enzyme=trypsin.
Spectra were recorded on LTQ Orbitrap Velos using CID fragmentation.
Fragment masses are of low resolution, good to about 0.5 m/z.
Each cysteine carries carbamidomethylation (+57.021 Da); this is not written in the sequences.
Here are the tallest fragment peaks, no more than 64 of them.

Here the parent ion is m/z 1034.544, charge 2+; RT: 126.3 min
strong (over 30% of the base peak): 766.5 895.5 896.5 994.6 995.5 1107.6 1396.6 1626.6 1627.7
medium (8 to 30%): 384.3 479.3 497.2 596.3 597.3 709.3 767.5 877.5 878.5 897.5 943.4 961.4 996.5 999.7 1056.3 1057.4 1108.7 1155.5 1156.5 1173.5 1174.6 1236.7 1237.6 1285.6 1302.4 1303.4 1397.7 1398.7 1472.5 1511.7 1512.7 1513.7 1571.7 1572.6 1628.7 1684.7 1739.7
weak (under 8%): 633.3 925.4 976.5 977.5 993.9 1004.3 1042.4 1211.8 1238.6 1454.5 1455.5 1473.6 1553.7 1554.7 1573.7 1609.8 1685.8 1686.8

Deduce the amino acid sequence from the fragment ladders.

At charge 2+, a precursor m/z of 1034.544 gives a neutral mass of 2067.073 Da.

y ions in order from the C-terminus, measured from water plus a proton (19.018):
y(n) 384.3: +365.3 = a gap, not read here
y(n) 497.2: +112.9 = L/I
y(n) 596.3: +99.1 = V
y(n) 709.3: +113.0 = L/I
y(n) 766.5: +57.2 = G
y(n) 895.5: +129.0 = E
y(n) 994.6: +99.1 = V
y(n) 1107.6: +113.0 = L/I
y(n) 1236.7: +129.1 = E
y(n) 1396.6: +159.9 = C(+57.02)
y(n) 1511.7: +115.1 = D
y(n) 1626.6: +114.9 = D
y(n) 1739.7: +113.1 = L/I
Between the last y ion and the whole peptide (MH+): 328.4 = a gap, not read here

b series, read from the N-terminus, beginning at a proton (1.007):
b(n) 961.4: +960.4 = a gap, not read here
b(n) 1173.5: +212.1 = a mass that would fit D + P, or L/I + V
b(n) 1302.4: +128.9 = E
b(n) 1472.5: +170.1 = a mass that would fit A + V, or G + L/I
b(n) 1571.7: +99.2 = V
b(n) 1684.7: +113.0 = L/I
Delta (MH+ - H2O - last b): 365.4 = a gap, not read here

From these steps alone: [328.4 Da]LDDCELVEGLVL[365.3 Da]. L = Leu or Ile.

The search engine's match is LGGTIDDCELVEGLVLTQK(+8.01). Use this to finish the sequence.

LGGT accounts for the 328.4 gap (calc. 328.175).
TQK(+8.01) accounts for the 365.3 gap (calc. 365.215).
Peptide mass: 2067.065 Da (calculated).

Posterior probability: 99%
Explained peaks:
y3: 384.3
y4: 497.2
y5: 596.3
y6: 709.3
y7: 766.5
y8: 895.5
y9: 994.6
y10: 1107.6
y11: 1236.7
y12: 1396.6
y13: 1511.7
y14: 1626.6
y15: 1739.7
b9: 961.4
b11: 1173.5
b12: 1302.4
b14: 1472.5
b15: 1571.7
b16: 1684.7
y4-H2O: 479.3
y8-H2O: 877.5
y9-H2O: 976.5
y14-NH3: 1609.8
b9-H2O: 943.4
b10-H2O: 1056.3
b11-H2O: 1155.5
b14-H2O: 1454.5
b14-NH3: 1455.5
b15-H2O: 1553.7
b15-NH3: 1554.7
y5 isotope: 597.3
y7 isotope: 767.5
y8-H2O isotope: 878.5
y8 isotope: 896.5
y9 isotope: 995.5
y10 isotope: 1108.7
b11-H2O isotope: 1156.5
b11 isotope: 1174.6
y11 isotope: 1237.6
b12 isotope: 1303.4
y12 isotope: 1397.7
b14 isotope: 1473.6
y13 isotope: 1512.7
b15 isotope: 1572.6
y14 isotope: 1627.7
b16 isotope: 1685.8